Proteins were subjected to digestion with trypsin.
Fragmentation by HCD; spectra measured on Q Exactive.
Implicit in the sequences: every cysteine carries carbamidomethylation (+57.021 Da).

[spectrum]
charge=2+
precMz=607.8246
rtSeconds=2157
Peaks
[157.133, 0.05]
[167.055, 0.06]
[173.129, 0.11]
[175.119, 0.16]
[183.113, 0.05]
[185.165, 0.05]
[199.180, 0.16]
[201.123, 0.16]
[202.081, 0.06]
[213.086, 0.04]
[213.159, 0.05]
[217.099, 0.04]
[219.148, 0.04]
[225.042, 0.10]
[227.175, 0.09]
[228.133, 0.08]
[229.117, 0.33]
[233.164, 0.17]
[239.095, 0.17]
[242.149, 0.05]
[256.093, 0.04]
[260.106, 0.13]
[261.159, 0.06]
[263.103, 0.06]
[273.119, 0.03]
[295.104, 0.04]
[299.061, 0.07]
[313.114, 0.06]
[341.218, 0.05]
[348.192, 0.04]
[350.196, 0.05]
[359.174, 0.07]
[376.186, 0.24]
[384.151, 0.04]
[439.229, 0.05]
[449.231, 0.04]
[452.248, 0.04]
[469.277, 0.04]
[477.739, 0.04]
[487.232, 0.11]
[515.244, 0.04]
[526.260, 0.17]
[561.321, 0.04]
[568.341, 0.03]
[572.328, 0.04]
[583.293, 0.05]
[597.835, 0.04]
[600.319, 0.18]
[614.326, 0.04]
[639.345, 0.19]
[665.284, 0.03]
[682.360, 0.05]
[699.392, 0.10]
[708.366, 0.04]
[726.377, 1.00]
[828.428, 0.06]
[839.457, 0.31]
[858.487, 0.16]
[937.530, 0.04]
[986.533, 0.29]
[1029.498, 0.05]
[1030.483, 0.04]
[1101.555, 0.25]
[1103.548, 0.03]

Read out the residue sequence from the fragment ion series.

Precursor m/z 607.8246 at 2+ works out to 1213.635 Da neutral mass.

Stepping through the y ions from the C-terminus, beginning from water plus a proton (19.018):
y1 175.119: +156.101 = R
y3 439.229: +264.110 = a gap, perhaps T + Y
y4 526.260: +87.031 = S
y5 639.345: +113.085 = L/I
y6 726.377: +87.032 = S
y7 839.457: +113.080 = L/I
y8 986.533: +147.076 = F
y9 1101.555: +115.022 = D
What is left from the last y ion to MH+: 113.09 = L/I

We read the b series from the N-terminus, starting from a proton (1.007):
b2 229.117: +228.110 = a gap, perhaps D + L/I, or E + V, or M + P
b3 376.186: +147.069 = F

These steps get as far as LDFLSLS[264.110 Da]R, leaving the gaps open. Leu and Ile weigh the same, so both are written L.

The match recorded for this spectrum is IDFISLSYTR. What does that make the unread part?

264.110 Da is YT, whose residues add up to 264.111.
Total: 1213.634 Da calculated, 1213.635 Da from the precursor.

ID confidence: 99%
Peak assignments: 726.377 y6; 229.117 b2; 839.457 y7; 986.533 y8; 1101.555 y9; 376.186 b3; 639.345 y5; 526.260 y4; 233.164 FI-CO internal; 201.123 a2; 175.119 y1; 263.103 DF internal; 261.159 FI internal; 439.229 y3; 708.366 y6-H2O; 348.192 a3